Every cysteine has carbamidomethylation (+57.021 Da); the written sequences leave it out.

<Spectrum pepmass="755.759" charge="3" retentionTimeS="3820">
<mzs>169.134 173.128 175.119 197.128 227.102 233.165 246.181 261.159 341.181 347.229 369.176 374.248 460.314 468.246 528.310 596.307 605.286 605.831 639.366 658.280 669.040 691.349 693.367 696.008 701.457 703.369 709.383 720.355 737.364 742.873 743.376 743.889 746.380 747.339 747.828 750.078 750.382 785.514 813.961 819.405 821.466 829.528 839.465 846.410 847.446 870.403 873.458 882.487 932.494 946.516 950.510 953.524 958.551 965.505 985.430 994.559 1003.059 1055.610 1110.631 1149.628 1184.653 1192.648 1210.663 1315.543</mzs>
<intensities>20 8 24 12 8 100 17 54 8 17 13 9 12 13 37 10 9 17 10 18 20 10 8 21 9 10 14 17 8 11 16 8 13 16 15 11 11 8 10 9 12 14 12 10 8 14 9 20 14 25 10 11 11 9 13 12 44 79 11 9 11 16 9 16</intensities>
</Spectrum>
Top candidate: FILGAHSINKEPEQQILTVK
Reliability: near certain, 99%
Not ruled out: nothing close
Theoretical neutral mass: 2264.2529 Da
Explained intensity: 58%
Bonds covered: 14 of 19
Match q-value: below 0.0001
Source protein: Granzyme A (Gzma, P11032)
Residues: 78-97
Species: Mus musculus
Order not fixed by the main ion series: F1-I2, G4-A5, S7-I8, Q15-I16, V19-K20
Fragment matches: {"233.165": "a2", "1055.610": "y9", "261.159": "b2", "1003.059": "y18 2+", "528.310": "y9 2+", "946.516": "y17 2+", "669.040": "y18 3+", "882.487": "y15 2+", "347.229": "y3", "605.831": "b11 2+", "246.181": "y2", "1192.648": "b11-H2O", "829.528": "y7", "460.314": "y4", "839.465": "b8", "821.466": "b8-H2O", "994.559": "y18-NH3 2+", "953.524": "b9", "958.551": "y8", "1184.653": "y10", "750.078": "prec-NH3 3+", "639.366": "b6", "813.961": "y14 2+", "596.307": "PEQQI internal", "701.457": "y6", "1210.663": "b11", "374.248": "b3", "227.102": "EP internal"}

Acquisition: The sample was sourced from Mus musculus. Sample details: strain: C57BL/6; material: jejunum enterocytes. enzyme=trypsin. MS2 fragmentation method: HCD.